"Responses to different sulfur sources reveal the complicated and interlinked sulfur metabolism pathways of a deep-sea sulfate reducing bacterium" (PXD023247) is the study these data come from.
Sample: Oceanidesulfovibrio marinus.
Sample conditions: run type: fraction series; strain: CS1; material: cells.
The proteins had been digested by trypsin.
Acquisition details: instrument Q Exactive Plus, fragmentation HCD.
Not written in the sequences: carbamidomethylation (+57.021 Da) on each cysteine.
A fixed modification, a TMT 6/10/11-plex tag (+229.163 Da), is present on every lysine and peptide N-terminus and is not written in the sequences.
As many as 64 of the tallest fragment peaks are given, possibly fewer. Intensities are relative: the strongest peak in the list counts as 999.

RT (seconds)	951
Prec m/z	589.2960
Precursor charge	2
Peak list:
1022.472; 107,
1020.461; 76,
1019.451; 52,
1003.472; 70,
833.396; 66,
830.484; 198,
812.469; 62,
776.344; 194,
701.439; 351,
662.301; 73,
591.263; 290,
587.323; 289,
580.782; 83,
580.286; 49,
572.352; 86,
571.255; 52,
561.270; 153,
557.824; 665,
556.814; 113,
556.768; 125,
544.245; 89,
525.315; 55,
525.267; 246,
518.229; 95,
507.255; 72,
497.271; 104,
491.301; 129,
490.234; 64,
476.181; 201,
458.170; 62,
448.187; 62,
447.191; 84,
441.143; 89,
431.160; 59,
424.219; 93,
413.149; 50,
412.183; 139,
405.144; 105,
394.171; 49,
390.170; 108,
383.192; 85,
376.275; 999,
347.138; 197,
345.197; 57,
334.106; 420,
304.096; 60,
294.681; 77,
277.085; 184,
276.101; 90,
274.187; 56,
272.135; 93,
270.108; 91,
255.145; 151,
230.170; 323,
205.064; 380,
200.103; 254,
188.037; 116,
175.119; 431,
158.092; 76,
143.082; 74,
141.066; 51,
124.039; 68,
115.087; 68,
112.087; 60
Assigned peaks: 175.119 -> y1 +R; 587.323 -> y5; 833.396 -> y7 +MD; 345.197 -> b1 +D; 591.263 -> b3 +MD; 662.301 -> b4 +A; 776.344 -> b5 +N; 1003.472 -> b7 +LN; 158.092 -> y1-NH3; 272.135 -> y2-NH3; 580.286 -> parent-H2O^2; 580.782 -> parent-NH3^2; 112.087 -> immonium R-NH3; 230.170 -> whole tag
Possible sequences: {"DMDANLNR": "98%"}
Error: +1.2 ppm; Matched intensity: 22%; Neutral mass: 1176.577 Da; Residues the ladder does not order: M2-D3, L6-N7